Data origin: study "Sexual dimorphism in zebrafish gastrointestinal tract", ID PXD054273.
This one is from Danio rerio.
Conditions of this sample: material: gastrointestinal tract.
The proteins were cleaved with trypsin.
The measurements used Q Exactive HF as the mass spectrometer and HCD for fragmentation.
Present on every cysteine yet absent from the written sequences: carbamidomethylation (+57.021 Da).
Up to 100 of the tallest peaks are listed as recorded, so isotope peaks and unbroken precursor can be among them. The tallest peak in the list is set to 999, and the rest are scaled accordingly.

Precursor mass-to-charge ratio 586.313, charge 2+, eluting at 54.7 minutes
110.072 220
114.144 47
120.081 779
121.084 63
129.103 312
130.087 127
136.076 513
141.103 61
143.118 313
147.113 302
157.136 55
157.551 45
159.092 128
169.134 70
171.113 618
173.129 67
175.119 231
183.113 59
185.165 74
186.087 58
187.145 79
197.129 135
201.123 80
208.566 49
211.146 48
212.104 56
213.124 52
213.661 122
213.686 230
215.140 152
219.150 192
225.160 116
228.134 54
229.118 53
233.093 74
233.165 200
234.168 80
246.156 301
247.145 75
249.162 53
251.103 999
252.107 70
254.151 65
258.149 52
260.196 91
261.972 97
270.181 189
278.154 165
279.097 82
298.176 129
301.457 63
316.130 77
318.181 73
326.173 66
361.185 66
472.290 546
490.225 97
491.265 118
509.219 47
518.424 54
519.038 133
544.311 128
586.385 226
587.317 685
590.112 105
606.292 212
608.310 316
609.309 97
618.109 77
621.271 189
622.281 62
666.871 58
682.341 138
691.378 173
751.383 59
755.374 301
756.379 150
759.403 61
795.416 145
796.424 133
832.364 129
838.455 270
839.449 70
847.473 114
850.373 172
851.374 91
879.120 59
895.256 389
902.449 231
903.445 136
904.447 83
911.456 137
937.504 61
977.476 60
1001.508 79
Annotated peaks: 147.11 (y1) | 260.20 (y2) | 608.31 (y6) | 755.37 (y7) | 902.45 (y8) | 1001.51 (y9) | 171.11 (b2) | 270.18 (b3) | 129.10 (y1-H2O) | 130.09 (y1-NH3) | 544.31 (y6-CH4SO) | 691.38 (y7-CH4SO) | 143.12 (a2) | 318.18 (internal AVF) | 120.08 (imm F) | 121.08 (imm F+i) | 609.31 (y6+i) | 756.38 (y7+i) | 903.45 (y8+i) | 904.45 (y8+2i)
Peptide candidates: {"VAVFFGGM(ox)SIK": 0.99}
Modifications: oxidation on M8; Monoisotopic mass: 1170.6107 Da; Backbone bonds with an ion: 6 of 10; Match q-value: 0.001; Protein: RNA helicase (ddx39ab, Q803W0); Residues: 144-154; Species: Danio rerio; Order taken from the database: V1-A2, G6-S9
Likely also present: LMHQTALLGTAMEDAR (3+), giving 175.12 (y1) | 246.16 (y2) | 361.19 (y3) | 490.23 (y4) | 621.27 (y5) | 795.42 (b7) | 850.37 (y8)